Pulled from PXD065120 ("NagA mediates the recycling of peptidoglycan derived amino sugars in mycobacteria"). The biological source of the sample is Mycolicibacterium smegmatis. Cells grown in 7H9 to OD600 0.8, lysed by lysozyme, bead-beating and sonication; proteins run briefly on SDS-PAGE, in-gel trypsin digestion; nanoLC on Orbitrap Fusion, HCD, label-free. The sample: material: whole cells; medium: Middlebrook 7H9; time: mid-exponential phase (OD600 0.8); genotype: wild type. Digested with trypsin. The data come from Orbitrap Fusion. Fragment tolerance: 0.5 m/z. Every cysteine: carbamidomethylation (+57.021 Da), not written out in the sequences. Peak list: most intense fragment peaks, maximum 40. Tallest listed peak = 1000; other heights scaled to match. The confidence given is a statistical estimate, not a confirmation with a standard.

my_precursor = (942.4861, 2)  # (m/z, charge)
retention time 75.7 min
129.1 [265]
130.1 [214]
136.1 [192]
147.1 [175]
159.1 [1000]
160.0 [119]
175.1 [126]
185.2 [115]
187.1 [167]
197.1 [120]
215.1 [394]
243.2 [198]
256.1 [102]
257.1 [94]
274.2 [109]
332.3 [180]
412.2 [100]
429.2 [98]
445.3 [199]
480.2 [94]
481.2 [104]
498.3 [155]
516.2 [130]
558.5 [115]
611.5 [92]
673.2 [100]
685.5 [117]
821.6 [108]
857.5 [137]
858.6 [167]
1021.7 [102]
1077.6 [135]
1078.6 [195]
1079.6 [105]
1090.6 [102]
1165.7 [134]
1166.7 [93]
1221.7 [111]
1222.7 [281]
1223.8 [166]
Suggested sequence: EIWSFGSGYGGNALLGKK
Assignment confidence: 99%
Molecular formula: C87H130N22O25; Precursor mass error: -0.1 ppm; Explained intensity: 56%; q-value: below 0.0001; Protein: Phosphoenolpyruvate carboxykinase [GTP] (pckG, A0QP32); Protein positions: 212-229; Protein's organism: Mycolicibacterium smegmatis; Measured neutral mass: 1882.958 Da
Fragment ions: 147.1: y1, 332.3: y3, 445.3: y4, 558.5: y5, 857.5: y9, 1077.6: y11, 1221.7: y13, 821.6: y16^2, 243.2: b2, 429.2: b3, 516.2: b4, 129.1: y1-H2O, 412.2: b3-NH3, 498.3: b4-H2O, 215.1: a2, 611.5: y6-H2O or y13^2, 136.1: imm(Y), 159.1: imm(W)